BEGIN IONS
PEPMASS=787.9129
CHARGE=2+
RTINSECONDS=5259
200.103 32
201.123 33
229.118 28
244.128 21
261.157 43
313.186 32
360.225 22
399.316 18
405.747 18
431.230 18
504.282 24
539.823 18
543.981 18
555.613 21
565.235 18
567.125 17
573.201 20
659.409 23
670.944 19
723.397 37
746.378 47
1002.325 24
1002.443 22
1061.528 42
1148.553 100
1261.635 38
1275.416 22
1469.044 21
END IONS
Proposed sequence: VEAQM(ox)NNLSLVVNK (prob. 90%)
Mods: oxidation on M5 | Formula: C66H115N19O23S | Theoretical neutral mass: 1573.8134 Da | Error: -1.4 ppm | Bond coverage: 4 of 13 | Protein match: Translocation and assembly module TamB C-terminal domain-containing protein (CT0208, Q8KFW2) | Order taken from the database: V1-E2, A3-L8, S9-V11, N13-K14
Matched peaks: 261.157 (y2); 201.123 (a2); 313.186 (int(VVN)); 229.118 (b2); 659.409 (y6); 360.225 (y3); 244.128 (y2-NH3)

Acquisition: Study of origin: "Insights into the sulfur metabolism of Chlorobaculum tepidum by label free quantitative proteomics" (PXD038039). The sample is from Chlorobaculum tepidum TLS. Conditions of this sample: material: whole cell lysate; time: 40 hours post incubation. The proteins were cleaved with trypsin. Tandem mass spectra were obtained by HCD.